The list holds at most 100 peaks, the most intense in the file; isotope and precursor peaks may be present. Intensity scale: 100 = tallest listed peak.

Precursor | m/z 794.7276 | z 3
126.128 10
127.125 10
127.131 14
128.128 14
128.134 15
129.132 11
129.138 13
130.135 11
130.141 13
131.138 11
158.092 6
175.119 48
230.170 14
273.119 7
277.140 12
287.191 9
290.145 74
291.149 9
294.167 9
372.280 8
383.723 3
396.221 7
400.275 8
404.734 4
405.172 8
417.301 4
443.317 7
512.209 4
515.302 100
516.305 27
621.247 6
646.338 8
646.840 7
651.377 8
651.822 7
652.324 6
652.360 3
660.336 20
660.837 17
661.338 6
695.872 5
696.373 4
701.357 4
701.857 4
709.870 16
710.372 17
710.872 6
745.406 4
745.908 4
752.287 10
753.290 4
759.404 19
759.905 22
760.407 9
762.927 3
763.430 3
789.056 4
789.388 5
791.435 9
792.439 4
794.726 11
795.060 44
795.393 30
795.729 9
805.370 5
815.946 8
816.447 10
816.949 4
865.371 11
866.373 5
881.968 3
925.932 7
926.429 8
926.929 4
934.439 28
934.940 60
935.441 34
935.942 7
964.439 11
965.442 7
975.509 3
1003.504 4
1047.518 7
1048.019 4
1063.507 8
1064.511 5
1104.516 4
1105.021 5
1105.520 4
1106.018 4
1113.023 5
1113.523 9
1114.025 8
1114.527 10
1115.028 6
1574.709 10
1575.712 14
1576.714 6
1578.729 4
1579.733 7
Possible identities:
- (tmt)-GIDHRPNGNEVVIMSEDDR (99%)
Mods: a TMT 6/10/11-plex tag on the N-terminus
Formula: C95[13C]4H161N30[15N]O35S
Mass error: +0.5 ppm
Explained intensity: 79%
Bond coverage: 13 of 18
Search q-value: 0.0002
Source protein: Syndecan (Sdc, P49415)
Protein positions: 312-330
Organism: Drosophila melanogaster
Peak assignments: reporter = 126.128, reporter = 127.125, reporter = 127.131, reporter = 128.128, reporter = 128.134, reporter = 129.132, reporter = 129.138, reporter = 130.135, reporter = 130.141, reporter = 131.138, y1-NH3 = 158.092, y1 = 175.119, tag ion = 230.170, y2-NH3 = 273.119, b1 = 287.191, y2 = 290.145, y2 iso1 = 291.149, int HR = 294.167, a2 = 372.280, b5-NH3^2 = 396.221, b2 = 400.275, b5^2 = 404.734, y3 = 405.172, int PNGNE = 512.209, b3 = 515.302, b3 iso1 = 516.305, y5 = 621.247, b10-NH3^2 = 651.822, b10-NH3^2 iso1 = 652.324, b4 = 652.360, b10^2 = 660.336, b10^2 iso1 = 660.837, b10^2 iso2 = 661.338, b11-NH3^2 = 701.357, b11-NH3^2 iso1 = 701.857, b11^2 = 709.870, b11^2 iso1 = 710.372, b11^2 iso2 = 710.872, y6 = 752.287, y6 iso1 = 753.290, b12^2 = 759.404, b12^2 iso1 = 759.905, b12^2 iso2 = 760.407, parent-NH3^3 = 789.056, parent-NH3^3 iso1 = 789.388, b5-NH3 = 791.435, b5-NH3 iso1 = 792.439, parent^3 = 794.726, b13^2 = 815.946, b13^2 iso1 = 816.447, b13^2 iso2 = 816.949, y7 = 865.371, y7 iso1 = 866.373, y16-NH3^2 = 925.932, y16-NH3^2 iso1 = 926.429, y16-NH3^2 iso2 = 926.929, y16^2 = 934.439, y16^2 iso1 = 934.940, y16^2 iso2 = 935.441, y16^2 iso3 = 935.942, y8 = 964.439, y8 iso1 = 965.442, y9 = 1063.507, y9 iso1 = 1064.511, y14 = 1574.709, y14 iso1 = 1575.712, y14 iso2 = 1576.714

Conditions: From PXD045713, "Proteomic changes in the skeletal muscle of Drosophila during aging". organism=Drosophila melanogaster. Sample details: run type: fraction series; strain: w1118; material: thorax (skeletal muscle), male; mixed conditions: age 1 week and 8 weeks; fraction: 1. Proteolysis was carried out with trypsin. Fragmentation: HCD; instrument: Orbitrap Fusion.